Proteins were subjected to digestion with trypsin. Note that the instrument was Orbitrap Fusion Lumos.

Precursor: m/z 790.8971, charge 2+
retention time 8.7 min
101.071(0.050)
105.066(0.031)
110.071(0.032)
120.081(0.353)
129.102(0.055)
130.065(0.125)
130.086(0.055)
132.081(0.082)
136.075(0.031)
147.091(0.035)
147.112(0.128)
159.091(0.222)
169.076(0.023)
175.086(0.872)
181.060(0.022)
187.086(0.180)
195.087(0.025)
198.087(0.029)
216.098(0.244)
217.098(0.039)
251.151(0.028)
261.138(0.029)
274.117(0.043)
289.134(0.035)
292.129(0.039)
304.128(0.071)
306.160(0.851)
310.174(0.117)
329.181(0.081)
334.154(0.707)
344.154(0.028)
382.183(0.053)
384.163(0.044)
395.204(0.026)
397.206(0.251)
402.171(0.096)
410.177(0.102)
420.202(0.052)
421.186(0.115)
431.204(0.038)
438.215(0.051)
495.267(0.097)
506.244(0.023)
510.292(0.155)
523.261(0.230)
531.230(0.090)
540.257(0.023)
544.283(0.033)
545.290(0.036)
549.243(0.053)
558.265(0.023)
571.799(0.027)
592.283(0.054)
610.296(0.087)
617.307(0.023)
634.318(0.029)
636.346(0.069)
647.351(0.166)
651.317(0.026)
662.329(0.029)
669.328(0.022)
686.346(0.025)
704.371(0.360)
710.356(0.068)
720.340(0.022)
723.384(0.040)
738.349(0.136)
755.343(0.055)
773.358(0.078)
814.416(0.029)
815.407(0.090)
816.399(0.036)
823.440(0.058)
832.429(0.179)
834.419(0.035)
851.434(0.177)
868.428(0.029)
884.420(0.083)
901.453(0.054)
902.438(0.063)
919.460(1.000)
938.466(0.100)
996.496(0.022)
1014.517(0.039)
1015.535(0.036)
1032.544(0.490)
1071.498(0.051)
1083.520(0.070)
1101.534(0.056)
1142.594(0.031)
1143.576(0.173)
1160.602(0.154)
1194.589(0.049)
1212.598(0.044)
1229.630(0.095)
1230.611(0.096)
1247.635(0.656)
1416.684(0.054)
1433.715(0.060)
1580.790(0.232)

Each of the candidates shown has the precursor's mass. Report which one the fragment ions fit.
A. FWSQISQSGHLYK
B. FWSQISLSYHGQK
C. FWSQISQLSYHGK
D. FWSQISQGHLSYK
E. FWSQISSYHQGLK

D
Matched b and y ions by option: 13 for A, 11 for B, 12 for C, 17 for D and 11 for E.

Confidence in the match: confident
Ion assignments:
  147.112 y1 +K
  310.174 y2 +Y
  397.206 y3 +S
  510.292 y4 +L
  647.351 y5 +H
  704.371 y6 +G
  832.429 y7 +Q
  919.460 y8 +S
  1032.544 y9 +I
  1160.602 y10 +Q
  1247.635 y11 +S
  1433.715 y12 +W
  334.154 b2 +FW
  421.186 b3 +S
  549.243 b4 +Q
  662.329 b5 +I
  1071.498 b9
  129.102 y1-H2O
  130.086 y1-NH3
  814.416 y7-H2O
  815.407 y7-NH3
  901.453 y8-H2O
  902.438 y8-NH3
  1142.594 y10-H2O
  1143.576 y10-NH3
  571.799 y10-H2O^2+
  1229.630 y11-H2O
  1230.611 y11-NH3
  531.230 b4-H2O
  306.160 a2
  1580.790 precursor
  195.087 int. GH
  198.087 int. SQ-H2O
  216.098 int. SQ
  251.151 int. HL
  274.117 int. WS
  329.181 int. SQI
  395.204 int. GHLS
  410.177 int. SQGH
  101.071 imm. Q
  110.071 imm. H
  120.081 imm. F
  136.075 imm. Y
  159.091 imm. W